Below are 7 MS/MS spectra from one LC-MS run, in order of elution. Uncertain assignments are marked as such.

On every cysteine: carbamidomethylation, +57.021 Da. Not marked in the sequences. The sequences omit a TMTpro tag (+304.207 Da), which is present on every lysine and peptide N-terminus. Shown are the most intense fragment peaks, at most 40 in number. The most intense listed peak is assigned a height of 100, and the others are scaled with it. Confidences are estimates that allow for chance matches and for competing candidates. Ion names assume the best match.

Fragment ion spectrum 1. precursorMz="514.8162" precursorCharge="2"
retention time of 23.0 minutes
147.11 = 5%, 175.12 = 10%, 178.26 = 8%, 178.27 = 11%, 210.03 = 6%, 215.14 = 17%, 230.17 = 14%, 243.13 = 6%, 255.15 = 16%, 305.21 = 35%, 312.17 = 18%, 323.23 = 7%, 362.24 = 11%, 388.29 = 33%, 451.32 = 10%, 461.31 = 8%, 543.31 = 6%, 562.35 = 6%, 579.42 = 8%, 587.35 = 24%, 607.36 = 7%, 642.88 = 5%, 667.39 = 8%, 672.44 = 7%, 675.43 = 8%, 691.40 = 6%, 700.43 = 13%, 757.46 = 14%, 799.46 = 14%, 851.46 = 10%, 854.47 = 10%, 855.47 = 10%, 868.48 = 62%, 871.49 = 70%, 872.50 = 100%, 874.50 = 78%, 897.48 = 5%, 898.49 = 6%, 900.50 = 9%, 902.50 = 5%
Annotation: 175.12 is y(1); 667.39 is y(7); 362.24 is b(1); 587.35 is b(4); 700.43 is b(5); 757.46 is b(6); 255.15 is y(2)-NH3; 312.17 is y(3)-NH3; 672.44 is a(5); 305.21 is intact tag
Best candidate: GPAGLGPR
Confidence in the match: favoured, 80%
Measured neutral mass: 1027.618 Da

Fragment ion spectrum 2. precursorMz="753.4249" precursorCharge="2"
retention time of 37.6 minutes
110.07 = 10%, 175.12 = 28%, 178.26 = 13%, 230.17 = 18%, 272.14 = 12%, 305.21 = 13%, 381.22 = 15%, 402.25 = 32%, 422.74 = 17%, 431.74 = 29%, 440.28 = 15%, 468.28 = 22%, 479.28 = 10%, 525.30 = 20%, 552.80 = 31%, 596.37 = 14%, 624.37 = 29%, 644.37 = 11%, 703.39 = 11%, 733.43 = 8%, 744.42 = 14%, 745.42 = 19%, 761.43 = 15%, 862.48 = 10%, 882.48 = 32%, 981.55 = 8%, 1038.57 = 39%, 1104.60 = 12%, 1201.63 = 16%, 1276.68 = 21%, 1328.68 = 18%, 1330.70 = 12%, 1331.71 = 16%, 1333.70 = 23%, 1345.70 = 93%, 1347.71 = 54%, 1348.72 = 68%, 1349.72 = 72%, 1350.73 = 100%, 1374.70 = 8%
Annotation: 175.12 is y(1); 402.25 is y(3); 644.37 is y(5); 745.42 is y(6); 882.48 is y(7); 981.55 is y(8); 1038.57 is y(9); 468.28 is b(1); 525.30 is b(2); 624.37 is b(3); 761.43 is b(4); 862.48 is b(5); 431.74 is b(5) 2+; 1104.60 is b(7); 552.80 is b(7) 2+; 272.14 is y(2)-NH3; 422.74 is b(5)-H2O 2+; 479.28 is b(6)-H2O 2+; 440.28 is a(1); 596.37 is a(3); 733.43 is a(4); 744.42 is p-H2O 2+; 110.07 is immonium H; 305.21 is intact tag
Best candidate: YGVHTLEINR
Confidence in the match: secure, 99%
Mods: only the fixed ones
Bonds covered: 7 of 9
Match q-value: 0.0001
Protein: Myomesin 2 (Myom2, Q14BI5)
Residues: 209-218
Species: Mus musculus
Measured neutral mass: 1504.835 Da
Stretches of unproven order: L6-E7, I8-N9

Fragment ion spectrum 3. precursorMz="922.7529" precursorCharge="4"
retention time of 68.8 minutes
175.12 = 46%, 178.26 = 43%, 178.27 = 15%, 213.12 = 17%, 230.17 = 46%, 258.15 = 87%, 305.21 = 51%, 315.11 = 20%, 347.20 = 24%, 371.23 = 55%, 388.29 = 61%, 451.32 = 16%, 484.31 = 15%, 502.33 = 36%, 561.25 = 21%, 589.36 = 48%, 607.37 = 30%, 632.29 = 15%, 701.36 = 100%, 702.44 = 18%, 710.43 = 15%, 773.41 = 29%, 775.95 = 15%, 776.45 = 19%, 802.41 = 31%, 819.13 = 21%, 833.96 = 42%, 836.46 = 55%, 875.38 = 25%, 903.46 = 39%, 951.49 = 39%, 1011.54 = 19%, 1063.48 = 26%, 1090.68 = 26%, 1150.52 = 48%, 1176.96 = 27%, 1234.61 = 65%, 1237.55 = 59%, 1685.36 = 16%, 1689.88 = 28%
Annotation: 175.12 is y(1); 836.46 is y(7); 951.49 is y(8); 1234.61 is y(11); 833.96 is y(12) 2+; 775.95 is b(8) 2+; 1011.54 is b(12) 2+; 258.15 is int(SAV); 371.23 is int(SAVL); 305.21 is intact tag; 776.45 is b(8) 2+ 13C
Best candidate: SHIDKTLM(+15.99)LNEDKPADDYSAVLQR
Confidence in the match: probable, 85%
Mods: oxidation on M8
Bonds covered: 6 of 23
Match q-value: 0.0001
Protein: Sarcalumenin (Srl, Q7TQ48)
Residues: 35-58
Species: Mus musculus
Measured neutral mass: 3686.982 Da
Stretches of unproven order: S1-M8, L9-D12, P14-D16, Y18-Q23

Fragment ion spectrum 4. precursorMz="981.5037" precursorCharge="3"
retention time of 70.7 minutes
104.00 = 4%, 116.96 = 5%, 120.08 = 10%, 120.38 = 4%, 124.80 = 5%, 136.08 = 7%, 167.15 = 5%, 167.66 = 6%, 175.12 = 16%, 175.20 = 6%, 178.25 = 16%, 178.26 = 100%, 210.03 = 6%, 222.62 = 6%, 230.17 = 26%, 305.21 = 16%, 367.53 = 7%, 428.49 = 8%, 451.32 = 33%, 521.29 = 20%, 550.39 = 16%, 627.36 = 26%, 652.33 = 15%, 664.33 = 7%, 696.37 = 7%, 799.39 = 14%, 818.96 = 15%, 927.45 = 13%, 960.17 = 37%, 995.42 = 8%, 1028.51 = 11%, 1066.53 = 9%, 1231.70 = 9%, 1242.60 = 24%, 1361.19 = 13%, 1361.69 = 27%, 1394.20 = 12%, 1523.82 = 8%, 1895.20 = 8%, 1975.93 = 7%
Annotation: 175.12 is y(1); 521.29 is b(2); 652.33 is b(3); 799.39 is b(4); 927.45 is b(5); 1028.51 is b(6); 1242.60 is b(8); 627.36 is y(6)-CH4SO; 1523.82 is y(11)-CH4SO; 960.17 is p-CH4SO 3+; 120.08 is immonium F; 136.08 is immonium Y; 305.21 is intact tag
Best candidate: TDMFQTVDLYEGKDM(+15.99)AAVQR
Confidence in the match: probable, 90%
Mods: oxidation on M15
Bonds covered: 7 of 19
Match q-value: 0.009
Protein: Transgelin (Tagln, P37804)
Residues: 109-128
Species: Mus musculus
Measured neutral mass: 2941.489 Da
Stretches of unproven order: T1-D2, V7-D8, L9-Q19

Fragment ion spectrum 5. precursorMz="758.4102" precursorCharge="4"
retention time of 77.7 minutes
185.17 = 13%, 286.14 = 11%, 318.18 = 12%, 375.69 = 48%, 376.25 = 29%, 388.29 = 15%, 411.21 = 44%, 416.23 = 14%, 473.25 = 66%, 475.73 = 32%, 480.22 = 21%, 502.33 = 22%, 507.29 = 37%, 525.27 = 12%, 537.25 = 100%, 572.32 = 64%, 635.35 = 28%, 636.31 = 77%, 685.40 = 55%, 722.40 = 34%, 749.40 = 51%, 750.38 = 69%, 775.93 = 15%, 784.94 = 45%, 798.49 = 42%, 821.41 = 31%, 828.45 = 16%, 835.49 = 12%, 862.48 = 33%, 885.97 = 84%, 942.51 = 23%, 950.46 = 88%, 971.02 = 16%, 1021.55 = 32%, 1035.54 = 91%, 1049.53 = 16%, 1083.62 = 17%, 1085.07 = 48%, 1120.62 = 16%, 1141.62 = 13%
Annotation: 480.22 is y(4); 537.25 is y(5); 636.31 is y(6); 749.40 is y(7); 862.48 is y(8); 376.25 is b(1); 507.29 is b(2); 635.35 is b(3); 750.38 is b(4); 821.41 is b(5); 950.46 is b(6); 1049.53 is b(7); 784.94 is b(9) 2+; 828.45 is b(10) 2+; 885.97 is b(11) 2+; 942.51 is b(12) 2+; 971.02 is b(13) 2+; 1035.54 is b(14) 2+; 1085.07 is b(15) 2+; 1141.62 is b(16) 2+; 416.23 is y(4)-CH4SO; 473.25 is y(5)-CH4SO; 572.32 is y(6)-CH4SO; 685.40 is y(7)-CH4SO; 798.49 is y(8)-CH4SO; 1083.62 is y(11)-CH4SO; 775.93 is b(9)-H2O 2+; 286.14 is int(DIG); 722.40 is int(SKSD)
Best candidate: AMQDAEVSKSDIGEVILVGGM(+15.99)TR
Confidence in the match: secure, 99%
Mods: oxidation on M21
Bonds covered: 18 of 22
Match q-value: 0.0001
Protein: Stress-70 protein, mitochondrial (Hspa9, P38647)
Residues: 369-391
Species: Mus musculus
Measured neutral mass: 3029.612 Da
Stretches of unproven order: S8-K9, G20-R23

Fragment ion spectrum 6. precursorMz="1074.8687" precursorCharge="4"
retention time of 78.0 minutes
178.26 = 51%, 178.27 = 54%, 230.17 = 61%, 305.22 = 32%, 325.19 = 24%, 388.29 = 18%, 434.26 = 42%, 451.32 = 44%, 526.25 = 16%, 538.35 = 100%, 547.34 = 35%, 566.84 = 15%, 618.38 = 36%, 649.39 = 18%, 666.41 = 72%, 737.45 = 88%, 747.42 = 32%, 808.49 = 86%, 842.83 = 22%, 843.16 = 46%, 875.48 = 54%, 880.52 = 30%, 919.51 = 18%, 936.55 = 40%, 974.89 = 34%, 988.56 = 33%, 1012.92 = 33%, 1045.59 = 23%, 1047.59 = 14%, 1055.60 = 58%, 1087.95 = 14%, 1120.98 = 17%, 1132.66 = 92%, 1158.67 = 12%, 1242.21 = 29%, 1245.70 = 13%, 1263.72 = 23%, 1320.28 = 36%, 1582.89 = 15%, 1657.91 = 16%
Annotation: 451.32 is y(1); 538.35 is y(2); 666.41 is y(3); 737.45 is y(4); 808.49 is y(5); 936.55 is y(6); 1132.66 is y(8); 566.84 is y(8) 2+; 1657.91 is y(13); 434.26 is b(1); 547.34 is b(2); 618.38 is b(3); 747.42 is b(4); 875.48 is b(5); 988.56 is b(6); 1045.59 is b(7); 1158.67 is b(8); 1245.70 is b(9); 1047.59 is b(14) 2+; 1263.72 is b(15) 2+; 842.83 is b(15) 3+; 1320.28 is b(16) 2+; 880.52 is b(16) 3+; 974.89 is b(19) 3+; 1582.89 is b(21) 2+; 1055.60 is b(21) 3+; 1087.95 is b(22) 3+; 1120.98 is b(23) 3+; 649.39 is y(3)-NH3; 919.51 is y(6)-NH3; 325.19 is int(PVQ); 526.25 is int(PGELE); 305.22 is intact tag; 843.16 is b(15) 3+ 13C
Best candidate: ELAEQLGLSTGEKEKLPGELEPVQAAQSK
Confidence in the match: secure, 99%
Mods: only the fixed ones
Bonds covered: 21 of 28
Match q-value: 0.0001
Protein: Eukaryotic translation initiation factor 3 subunit G (Eif3g, Q9Z1D1)
Residues: 181-209
Species: Mus musculus
Measured neutral mass: 4295.446 Da
Stretches of unproven order: T10-E14, P17-E19, L20-E21

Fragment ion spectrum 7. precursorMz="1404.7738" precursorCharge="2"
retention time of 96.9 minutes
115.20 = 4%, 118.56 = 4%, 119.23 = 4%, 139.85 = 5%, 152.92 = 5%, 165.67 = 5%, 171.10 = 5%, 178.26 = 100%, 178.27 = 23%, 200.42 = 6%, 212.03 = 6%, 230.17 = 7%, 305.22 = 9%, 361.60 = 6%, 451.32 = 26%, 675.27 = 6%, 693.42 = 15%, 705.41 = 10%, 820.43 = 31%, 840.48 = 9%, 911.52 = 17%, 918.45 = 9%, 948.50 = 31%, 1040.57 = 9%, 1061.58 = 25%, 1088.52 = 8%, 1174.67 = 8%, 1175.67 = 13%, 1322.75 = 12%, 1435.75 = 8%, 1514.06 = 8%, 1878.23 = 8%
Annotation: 451.32 is y(1); 693.42 is y(4); 840.48 is y(5); 911.52 is y(6); 1040.57 is y(7); 705.41 is b(4); 820.43 is b(5); 948.50 is b(6); 1061.58 is b(7); 1174.67 is b(8); 305.22 is intact tag
Best candidate: GTLEDQIIQANPALEAFGNAK
Confidence in the match: secure, 99%
Mods: only the fixed ones
Bonds covered: 10 of 20
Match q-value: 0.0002
Measured neutral mass: 2807.533 Da
Stretches of unproven order: G1-E4, Q9-L14, G18-A20

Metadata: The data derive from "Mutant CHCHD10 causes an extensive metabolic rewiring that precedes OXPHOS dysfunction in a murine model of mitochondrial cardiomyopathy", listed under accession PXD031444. The biological material was derived from Mus musculus. The sample: material: heart. Enzyme: trypsin. MS2 spectra: HCD, acquired on Orbitrap Fusion Lumos.